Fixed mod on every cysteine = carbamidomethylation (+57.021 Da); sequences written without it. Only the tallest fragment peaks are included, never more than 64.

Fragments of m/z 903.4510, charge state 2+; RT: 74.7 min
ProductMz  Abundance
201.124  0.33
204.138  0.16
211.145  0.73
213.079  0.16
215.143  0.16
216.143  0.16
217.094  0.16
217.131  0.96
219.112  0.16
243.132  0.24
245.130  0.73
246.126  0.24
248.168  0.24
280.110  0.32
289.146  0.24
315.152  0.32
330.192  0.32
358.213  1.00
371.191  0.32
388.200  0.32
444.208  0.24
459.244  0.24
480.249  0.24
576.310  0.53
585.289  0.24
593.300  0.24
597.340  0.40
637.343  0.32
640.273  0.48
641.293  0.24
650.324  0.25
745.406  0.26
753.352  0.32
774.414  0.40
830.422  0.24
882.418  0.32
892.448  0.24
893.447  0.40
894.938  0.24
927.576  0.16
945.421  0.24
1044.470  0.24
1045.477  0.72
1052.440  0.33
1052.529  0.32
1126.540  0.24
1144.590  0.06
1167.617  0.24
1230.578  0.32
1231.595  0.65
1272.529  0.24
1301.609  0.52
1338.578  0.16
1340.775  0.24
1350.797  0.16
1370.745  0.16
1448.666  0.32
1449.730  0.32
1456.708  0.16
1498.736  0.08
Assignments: 204.138 y2, 217.131 a2, 245.130 b2, 358.213 b3, 480.249 y4, 576.310 b5, 640.273 y5, 753.352 y6, 894.938 precursor-NH3 2+, 1044.470 y8, 1126.540 y9-NH3, 1230.578 y10, 1301.609 y11, 1448.666 y12, 1456.708 b12-NH3
Leading candidate: FPLFASVYQICFEGK 0.99
Mods: only the fixed ones
Theoretical neutral mass: 1804.8858 Da
Error: +0.9 ppm
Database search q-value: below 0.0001
Residues the ladder does not order: F1-P2, S6-V7, Y8-Q9, F12-E13, G14-K15

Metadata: The sample was prepared from Oncorhynchus mykiss. The sample: material: posterior intestinal mucosa; treatment: mock exposure (sterile tryptic soya broth); time: 3 days post exposure; extract: FASP tryptic digest. Digest: trypsin. Instrument used: TripleTOF 5600.